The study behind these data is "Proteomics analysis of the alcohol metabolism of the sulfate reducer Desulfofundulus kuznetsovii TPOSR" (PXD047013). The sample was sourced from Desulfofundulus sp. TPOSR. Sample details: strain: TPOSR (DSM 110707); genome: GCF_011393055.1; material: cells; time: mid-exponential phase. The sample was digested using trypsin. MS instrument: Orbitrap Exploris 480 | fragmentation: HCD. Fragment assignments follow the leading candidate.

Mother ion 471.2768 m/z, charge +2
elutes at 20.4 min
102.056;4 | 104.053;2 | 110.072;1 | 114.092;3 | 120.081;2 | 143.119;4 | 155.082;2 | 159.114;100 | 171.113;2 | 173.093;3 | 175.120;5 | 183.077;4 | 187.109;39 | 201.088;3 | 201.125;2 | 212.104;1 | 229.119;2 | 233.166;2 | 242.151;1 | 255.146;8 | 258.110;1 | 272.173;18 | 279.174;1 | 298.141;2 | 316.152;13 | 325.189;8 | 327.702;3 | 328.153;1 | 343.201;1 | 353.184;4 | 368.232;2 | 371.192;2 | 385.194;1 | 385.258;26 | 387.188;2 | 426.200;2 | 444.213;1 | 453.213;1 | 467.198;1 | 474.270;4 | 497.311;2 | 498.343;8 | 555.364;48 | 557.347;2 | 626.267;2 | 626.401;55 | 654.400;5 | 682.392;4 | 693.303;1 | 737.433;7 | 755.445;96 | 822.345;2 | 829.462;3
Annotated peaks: 159.11 = a2 | 755.45 = y7 | 626.40 = y6 | 555.36 = y5 | 187.11 = b2 | 385.26 = y3 | 272.17 = y2 | 316.15 = b3 | 498.34 = y4 | 255.15 = y2-NH3 | 737.43 = y7-H2O | 175.12 = y1 | 183.08 = internal-EA-H2O | 102.06 = imm E | 143.12 = internal-GI-CO | 173.09 = internal-EA-CO | 201.09 = internal-EA | 387.19 = b4 | 368.23 = y3-NH3 | 171.11 = internal-GI | 201.13 = internal-VE-CO | 229.12 = internal-VE | 298.14 = b3-H2O | 426.20 = b5-H2O | 371.19 = internal-EAGI | 258.11 = internal-EAG | 242.15 = internal-AGI | 444.21 = b5
Putative peptide: SVEAGILPR, probability 0.99
Modifications: none
Monoisotopic mass: 940.5342 Da
Error: +5.2 ppm
Explained intensity: 89%
Protein match: Polyribonucleotide nucleotidyltransferase (pnp, A0A1M6B5I4)
Measured neutral mass: 940.539 Da